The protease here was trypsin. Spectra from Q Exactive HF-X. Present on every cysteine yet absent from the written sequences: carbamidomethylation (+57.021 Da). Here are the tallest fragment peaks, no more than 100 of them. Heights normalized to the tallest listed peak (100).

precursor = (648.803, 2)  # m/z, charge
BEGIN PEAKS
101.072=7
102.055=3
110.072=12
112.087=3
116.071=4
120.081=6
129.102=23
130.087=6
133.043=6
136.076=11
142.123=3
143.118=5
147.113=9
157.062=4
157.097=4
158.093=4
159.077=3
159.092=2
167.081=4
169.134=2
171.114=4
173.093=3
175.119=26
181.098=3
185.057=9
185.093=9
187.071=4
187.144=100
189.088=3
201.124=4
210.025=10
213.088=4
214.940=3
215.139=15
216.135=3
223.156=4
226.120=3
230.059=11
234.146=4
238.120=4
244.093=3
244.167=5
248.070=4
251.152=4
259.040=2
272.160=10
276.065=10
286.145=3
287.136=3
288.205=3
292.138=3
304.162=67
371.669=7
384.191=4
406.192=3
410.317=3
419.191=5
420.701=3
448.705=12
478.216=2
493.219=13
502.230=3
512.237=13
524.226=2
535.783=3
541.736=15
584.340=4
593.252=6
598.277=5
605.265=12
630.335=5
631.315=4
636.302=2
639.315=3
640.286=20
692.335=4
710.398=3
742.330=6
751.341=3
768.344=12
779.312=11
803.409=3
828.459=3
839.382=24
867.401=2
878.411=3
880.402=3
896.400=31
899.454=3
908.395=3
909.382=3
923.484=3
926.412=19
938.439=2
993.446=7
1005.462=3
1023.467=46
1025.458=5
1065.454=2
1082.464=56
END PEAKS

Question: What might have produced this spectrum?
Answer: TIGEGPHWDER, probability 99%

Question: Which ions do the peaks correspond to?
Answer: 102.06 [imm E] | 110.07 [imm H] | 112.09 [imm R-NH3] | 143.12 [int IG-CO] | 158.09 [y1-NH3] | 159.08 [int GE-CO] | 159.09 [imm W] | 171.11 [int IG] | 175.12 [y1] | 187.07 [int GE] | 187.14 [a2] | 215.14 [b2] | 244.09 [int GEG] | 244.17 [a3] | 272.16 [b3] | 287.14 [y2-NH3] | 292.14 [int GPH] | 304.16 [y2] | 371.67 [y5 2+] | 419.19 [y3] | 448.71 [y7 2+] | 541.74 [y9 2+] | 598.28 [y10 2+] | 605.27 [y4] | 640.29 [parent-NH3 2+] | 692.34 [b7] | 742.33 [y5] | 839.38 [y6] | 878.41 [b8] | 896.40 [y7] | 993.45 [b9] | 1025.46 [y8] | 1065.45 [y9-NH3] | 1082.46 [y9]

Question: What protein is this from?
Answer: Regucalcin (DPMN_192708, A0A9D4BFX8, Dreissena polymorpha), residues 13 to 23; number of other genes with the same peptide: 1.

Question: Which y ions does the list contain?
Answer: y1, y2, y3, y4, y5, y6, y7, y8, y9 and y10.

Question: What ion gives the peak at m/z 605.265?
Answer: Assignment for m/z 605.265: y4, i.e. the last 4 residues (WDER), charge 1+.